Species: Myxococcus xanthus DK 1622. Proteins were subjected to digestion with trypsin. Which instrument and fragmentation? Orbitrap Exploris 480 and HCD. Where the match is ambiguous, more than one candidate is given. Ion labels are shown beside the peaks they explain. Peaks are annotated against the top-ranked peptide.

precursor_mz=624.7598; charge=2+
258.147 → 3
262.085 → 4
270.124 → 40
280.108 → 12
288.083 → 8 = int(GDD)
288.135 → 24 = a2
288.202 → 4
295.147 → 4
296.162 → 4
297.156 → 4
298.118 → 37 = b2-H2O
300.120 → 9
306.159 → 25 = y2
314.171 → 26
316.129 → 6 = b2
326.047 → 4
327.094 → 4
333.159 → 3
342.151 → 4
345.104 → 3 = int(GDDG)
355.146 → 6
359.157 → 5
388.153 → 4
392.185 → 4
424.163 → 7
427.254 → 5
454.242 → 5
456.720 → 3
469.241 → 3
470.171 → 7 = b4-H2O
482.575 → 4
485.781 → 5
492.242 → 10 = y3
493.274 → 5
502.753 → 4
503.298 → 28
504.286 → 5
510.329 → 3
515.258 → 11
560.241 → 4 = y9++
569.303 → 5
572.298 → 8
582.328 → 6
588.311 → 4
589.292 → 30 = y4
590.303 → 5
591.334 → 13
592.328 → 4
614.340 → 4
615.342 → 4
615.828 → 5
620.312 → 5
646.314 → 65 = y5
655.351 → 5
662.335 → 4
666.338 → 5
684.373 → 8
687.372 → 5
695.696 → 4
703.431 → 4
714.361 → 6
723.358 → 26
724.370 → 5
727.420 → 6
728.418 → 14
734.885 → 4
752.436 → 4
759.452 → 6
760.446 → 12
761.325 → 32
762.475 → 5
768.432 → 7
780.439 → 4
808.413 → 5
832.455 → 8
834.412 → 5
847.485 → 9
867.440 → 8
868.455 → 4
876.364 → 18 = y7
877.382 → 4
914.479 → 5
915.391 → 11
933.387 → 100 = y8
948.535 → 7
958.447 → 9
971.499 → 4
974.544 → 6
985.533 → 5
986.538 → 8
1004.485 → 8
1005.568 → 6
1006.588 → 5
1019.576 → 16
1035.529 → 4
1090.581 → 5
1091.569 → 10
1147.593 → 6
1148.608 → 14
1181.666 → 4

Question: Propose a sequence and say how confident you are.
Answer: EWGDDGPWMR - 0.99

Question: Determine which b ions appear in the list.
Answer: b2.

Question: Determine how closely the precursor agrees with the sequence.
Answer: Calc. m/z 624.7588, error +1.7 ppm.

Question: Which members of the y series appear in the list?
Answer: y2, y3, y4, y5, y7, y8 and y9.